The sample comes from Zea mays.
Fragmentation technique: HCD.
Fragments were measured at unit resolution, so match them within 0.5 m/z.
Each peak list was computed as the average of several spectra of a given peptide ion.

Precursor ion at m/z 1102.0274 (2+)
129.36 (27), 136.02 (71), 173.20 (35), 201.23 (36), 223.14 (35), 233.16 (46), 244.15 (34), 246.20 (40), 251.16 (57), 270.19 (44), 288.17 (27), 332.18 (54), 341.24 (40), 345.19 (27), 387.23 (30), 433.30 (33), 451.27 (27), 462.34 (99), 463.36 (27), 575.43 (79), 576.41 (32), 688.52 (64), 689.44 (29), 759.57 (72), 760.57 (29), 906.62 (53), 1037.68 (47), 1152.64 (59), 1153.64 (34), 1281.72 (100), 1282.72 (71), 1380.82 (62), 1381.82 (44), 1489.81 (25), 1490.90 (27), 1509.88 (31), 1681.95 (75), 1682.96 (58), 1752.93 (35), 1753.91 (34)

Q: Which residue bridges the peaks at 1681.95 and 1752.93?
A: Measured gap 70.98 versus residue mass 71.04: a match to alanine (A).

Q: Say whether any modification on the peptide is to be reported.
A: No reportable modification.

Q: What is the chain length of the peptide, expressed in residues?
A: 20 residues.

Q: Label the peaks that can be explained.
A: a2 = 223.14 | b2-H2O = 233.16 | y2 = 246.20 | b2 = 251.16 | b3-H2O = 332.18 | b4-H2O = 433.30 | b4 = 451.27 | y4 = 462.34 | y4 M+1 = 463.36 | y5 = 575.43 | y5 M+1 = 576.41 | y6 = 688.52 | y6 M+1 = 689.44 | y7 = 759.57 | y7 M+1 = 760.57 | y8 = 906.62 | y9 = 1037.68 | y10 = 1152.64 | y10 M+1 = 1153.64 | y11 = 1281.72 | y11 M+1 = 1282.72 | y12 = 1380.82 | y12 M+1 = 1381.82 | y13 = 1509.88 | y15 = 1681.95 | y15 M+1 = 1682.96 | y16 = 1752.93 | y16 M+1 = 1753.91

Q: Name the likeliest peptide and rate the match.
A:
  YSVTAGDEVEDMFALLSEVK (prob. 99%)

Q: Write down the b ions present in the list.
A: b2 and b4.